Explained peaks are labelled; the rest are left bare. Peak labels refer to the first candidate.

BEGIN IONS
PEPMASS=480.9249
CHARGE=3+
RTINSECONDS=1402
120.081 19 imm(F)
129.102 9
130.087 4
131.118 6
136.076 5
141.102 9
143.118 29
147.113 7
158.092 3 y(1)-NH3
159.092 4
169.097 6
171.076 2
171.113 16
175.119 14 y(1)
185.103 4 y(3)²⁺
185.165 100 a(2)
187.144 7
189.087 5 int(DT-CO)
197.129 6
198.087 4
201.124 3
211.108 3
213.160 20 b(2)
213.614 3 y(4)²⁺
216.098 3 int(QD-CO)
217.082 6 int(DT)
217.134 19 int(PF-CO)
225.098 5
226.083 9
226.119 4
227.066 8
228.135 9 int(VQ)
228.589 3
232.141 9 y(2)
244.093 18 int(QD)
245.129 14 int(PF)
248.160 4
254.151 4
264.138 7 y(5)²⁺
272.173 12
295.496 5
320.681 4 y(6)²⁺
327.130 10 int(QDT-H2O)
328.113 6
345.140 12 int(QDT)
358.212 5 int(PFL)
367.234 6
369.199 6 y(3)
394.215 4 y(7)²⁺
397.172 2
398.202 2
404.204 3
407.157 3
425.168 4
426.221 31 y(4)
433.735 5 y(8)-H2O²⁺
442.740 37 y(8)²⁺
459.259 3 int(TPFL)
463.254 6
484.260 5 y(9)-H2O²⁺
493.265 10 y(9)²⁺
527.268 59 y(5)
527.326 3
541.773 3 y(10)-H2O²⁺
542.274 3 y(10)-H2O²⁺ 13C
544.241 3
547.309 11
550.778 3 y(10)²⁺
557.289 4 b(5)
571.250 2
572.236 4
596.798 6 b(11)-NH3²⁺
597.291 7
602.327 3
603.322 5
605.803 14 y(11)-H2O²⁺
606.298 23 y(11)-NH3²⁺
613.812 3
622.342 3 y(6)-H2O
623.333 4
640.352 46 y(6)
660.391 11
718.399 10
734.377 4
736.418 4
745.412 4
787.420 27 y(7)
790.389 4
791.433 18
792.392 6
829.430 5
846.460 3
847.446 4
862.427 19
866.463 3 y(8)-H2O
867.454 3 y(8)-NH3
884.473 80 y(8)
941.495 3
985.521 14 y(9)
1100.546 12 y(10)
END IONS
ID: LVQDTPFLTGHGR
Assignment confidence: 0.99
Alternative assignments: none
Modified residues: none
Chemical formula: C64H101N19O19
Share of listed intensity explained: 66%
Bonds covered: 11 of 12
Source protein: Caspase recruitment domain-containing protein 19 (CARD19, Q96LW7)
Taxon: Homo sapiens
Neutral mass: 1439.753 Da
Order not fixed by the main ion series: L1-V2

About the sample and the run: organism=Homo sapiens. Sample conditions: material: stress granule immunoprecipitate; genotype: FUS wild type; treatment: anti-GFP pull-down (GFP-G3BP1); stress: sodium arsenite 0.5 mM. The protein sample was treated with trypsin for digestion. The peptide ions were fragmented by HCD; the mass spectrometer was Orbitrap Exploris 480.